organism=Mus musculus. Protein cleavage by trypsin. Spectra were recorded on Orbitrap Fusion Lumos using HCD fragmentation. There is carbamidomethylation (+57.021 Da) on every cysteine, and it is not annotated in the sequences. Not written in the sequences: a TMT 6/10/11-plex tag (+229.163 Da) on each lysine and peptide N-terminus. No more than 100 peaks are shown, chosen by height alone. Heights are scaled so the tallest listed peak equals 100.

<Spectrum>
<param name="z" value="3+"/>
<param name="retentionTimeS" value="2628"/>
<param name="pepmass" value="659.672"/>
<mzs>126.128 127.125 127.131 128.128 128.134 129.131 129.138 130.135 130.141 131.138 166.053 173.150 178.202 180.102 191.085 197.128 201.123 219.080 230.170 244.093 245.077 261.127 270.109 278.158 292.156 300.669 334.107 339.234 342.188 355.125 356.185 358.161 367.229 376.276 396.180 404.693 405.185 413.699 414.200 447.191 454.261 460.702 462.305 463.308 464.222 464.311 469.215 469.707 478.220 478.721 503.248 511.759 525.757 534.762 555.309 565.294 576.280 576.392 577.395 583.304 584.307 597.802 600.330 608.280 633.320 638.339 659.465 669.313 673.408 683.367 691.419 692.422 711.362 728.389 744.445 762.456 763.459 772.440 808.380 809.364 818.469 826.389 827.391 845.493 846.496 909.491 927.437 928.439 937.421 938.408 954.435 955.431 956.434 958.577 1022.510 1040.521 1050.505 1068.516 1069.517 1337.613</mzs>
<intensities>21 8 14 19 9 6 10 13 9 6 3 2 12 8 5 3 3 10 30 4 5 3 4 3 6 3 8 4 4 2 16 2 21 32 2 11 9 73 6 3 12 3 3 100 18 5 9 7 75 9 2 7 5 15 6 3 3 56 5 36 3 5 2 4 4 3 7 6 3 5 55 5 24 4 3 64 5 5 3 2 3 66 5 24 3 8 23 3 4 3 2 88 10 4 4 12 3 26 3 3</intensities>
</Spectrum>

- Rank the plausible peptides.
  HSEQDELM(ox)ADISK, 99%

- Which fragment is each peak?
  y1 at 376.28, y2 at 463.31, y3 at 576.39, y4 at 691.42, y5 at 762.46, y6 at 909.49, b1 at 367.23, b2 at 454.26, b3 at 583.30, b3 2+ at 292.16, b4 at 711.36, b4 2+ at 356.19, b5 at 826.39, b5 2+ at 413.70, b6 at 955.43, b6 2+ at 478.22, b7 at 1068.52, b7 2+ at 534.76, b8 2+ at 608.28, y4-H2O at 673.41, y5-H2O at 744.45, y6-CH4SO at 845.49, y7-CH4SO at 958.58, b3-H2O at 565.29, b5-H2O at 808.38, b5-NH3 at 809.36, b5-H2O 2+ at 404.69, b5-NH3 2+ at 405.19, b6-H2O at 937.42, b6-NH3 at 938.41, b6-H2O 2+ at 469.22, b6-NH3 2+ at 469.71, b7-H2O at 1050.51, b7-H2O 2+ at 525.76, b10-CH4SO at 1337.61, a1 at 339.23, a3 at 555.31, a4 at 683.37, a6 at 927.44, a7 at 1040.52, parent-CH4SO 3+ at 638.34, internal-M(ox)A-CO at 191.09, internal-IS at 201.12, internal-M(ox)A at 219.08, internal-QD at 244.09, internal-DE at 245.08, internal-LM(ox) at 261.13, internal-M(ox)AD at 334.11, internal-DEL at 358.16, internal-LM(ox)AD at 447.19, tag ion at 230.17, tag reporter at 126.13, tag reporter at 127.13, tag reporter at 127.13, tag reporter at 128.13, tag reporter at 128.13, tag reporter at 129.13, tag reporter at 129.14, tag reporter at 130.14, tag reporter at 130.14, tag reporter at 131.14, b5 2+ isotope at 414.20, y2 isotope at 464.31, b6 2+ isotope at 478.72, y3 isotope at 577.40, b3 isotope at 584.31, y4 isotope at 692.42, y5 isotope at 763.46, b5 isotope at 827.39, y6-CH4SO isotope at 846.50, a6 isotope at 928.44, b6 isotope at 956.43, b7 isotope at 1069.52

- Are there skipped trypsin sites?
  There are none.

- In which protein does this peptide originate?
  Melanoma inhibitory activity protein 2 (Mia2, Q91ZV0), residues 756 to 768.